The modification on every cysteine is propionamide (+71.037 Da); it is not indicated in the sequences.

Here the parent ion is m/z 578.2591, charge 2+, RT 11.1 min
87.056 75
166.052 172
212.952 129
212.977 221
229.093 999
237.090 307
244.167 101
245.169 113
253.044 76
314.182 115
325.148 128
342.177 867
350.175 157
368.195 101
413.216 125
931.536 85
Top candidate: NNGPSSFSKAM[+15.9949]
Confidence in the match: 0.65
Other possibilities: none
Observed mass: 1154.504 Da
Fragment matches: y1 at 166.052 | y2 at 237.090 | b2 at 229.093 | a1 at 87.056

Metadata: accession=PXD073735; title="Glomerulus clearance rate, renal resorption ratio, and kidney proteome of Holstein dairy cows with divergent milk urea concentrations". The origin of the sample is Bos taurus. Sample conditions: strain: German Holstein; material: kidney cortex and medulla; medium: total mixed ration, 15% crude protein. The protease here was trypsin. Instrument | Q Exactive HF.